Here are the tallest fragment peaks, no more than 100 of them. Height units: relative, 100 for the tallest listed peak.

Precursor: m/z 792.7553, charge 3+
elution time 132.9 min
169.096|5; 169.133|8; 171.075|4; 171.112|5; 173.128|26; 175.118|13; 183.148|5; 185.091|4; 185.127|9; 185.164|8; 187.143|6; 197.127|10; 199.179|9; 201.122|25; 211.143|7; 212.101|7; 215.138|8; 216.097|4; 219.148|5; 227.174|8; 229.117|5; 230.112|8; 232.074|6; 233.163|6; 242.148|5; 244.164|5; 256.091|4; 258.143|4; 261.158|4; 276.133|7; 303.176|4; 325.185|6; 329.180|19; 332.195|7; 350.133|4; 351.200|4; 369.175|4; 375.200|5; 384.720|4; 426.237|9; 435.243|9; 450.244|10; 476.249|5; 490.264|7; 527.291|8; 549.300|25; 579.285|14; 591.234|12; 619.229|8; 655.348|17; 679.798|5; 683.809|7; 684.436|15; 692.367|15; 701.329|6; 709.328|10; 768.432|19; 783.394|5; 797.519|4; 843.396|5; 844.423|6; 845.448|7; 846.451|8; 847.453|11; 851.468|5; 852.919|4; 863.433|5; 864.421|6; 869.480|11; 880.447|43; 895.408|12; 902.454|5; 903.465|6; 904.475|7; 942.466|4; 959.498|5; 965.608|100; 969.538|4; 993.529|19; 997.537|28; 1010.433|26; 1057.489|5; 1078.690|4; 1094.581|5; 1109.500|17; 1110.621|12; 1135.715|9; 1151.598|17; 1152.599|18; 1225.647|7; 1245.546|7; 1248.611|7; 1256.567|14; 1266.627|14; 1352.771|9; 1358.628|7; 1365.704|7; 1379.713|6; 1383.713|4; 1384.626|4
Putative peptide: RLEQQLTQIDGTLSTIEFQR
Confidence: 99%
Formula: C102H170N30O35
Precursor error: -0.2 ppm
Intensity explained: 34%
Bonds covered: 15 of 19
Source protein: Charged multivesicular body protein 4C (chmp4c, A0A671VQE5)
Residues: 104-123
Protein's organism: Sparus aurata
Precursor neutral mass: 2375.244 Da
Residues the ladder does not order: R1-Q4, S14-T15
Annotated peaks:
175.118 → y1
303.176 → y2
384.720 → b6 2+
426.237 → b7-H2O 2+
435.243 → b7 2+
450.244 → y3
490.264 → b8-H2O 2+
527.291 → b4
579.285 → y4
655.348 → b5
692.367 → y5
768.432 → b6
851.468 → b7-H2O
869.480 → b7
880.447 → y7
969.538 → a8
993.529 → y8
997.537 → b8
1094.581 → y9
1110.621 → b9
1151.598 → y10
1152.599 → y10 isotope
1225.647 → b10
1248.611 → y11-H2O
1266.627 → y11
1365.704 → b12-H2O
1379.713 → y12
1383.713 → b12

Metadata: The sample was sourced from Sparus aurata. Conditions of this sample: material: skin mucus; treatment: hypoxia. The protease here was trypsin. Instrument | Q Exactive.